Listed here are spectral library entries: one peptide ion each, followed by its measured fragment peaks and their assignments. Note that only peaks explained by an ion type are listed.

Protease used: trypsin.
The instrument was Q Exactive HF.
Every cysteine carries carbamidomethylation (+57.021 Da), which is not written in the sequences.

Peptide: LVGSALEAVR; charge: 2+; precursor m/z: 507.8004
1) 802.438 100 (y8)
2) 185.164 63 (a2)
3) 213.159 17 (b2)
4) 175.118 11 (y1)
5) 587.347 10 (y5)
6) 345.224 10 (y3)
7) 745.418 8 (y7)
8) 658.387 8 (y6)
9) 784.433 7 (y8-H2O)
10) 215.139 6 (internal LE-CO)
11) 785.417 4 (y8-NH3)
12) 474.265 3 (y4)
13) 274.187 2 (y2)
14) 198.086 2 (internal GSA-H2O)
15) 243.134 2 (internal LE)
16) 158.092 2 (y1-NH3)
17) 270.179 1 (b3)
18) 185.129 1 (internal AL)
19) 216.097 1 (internal GSA)
20) 157.096 1 (internal VG)
P(correct): 99%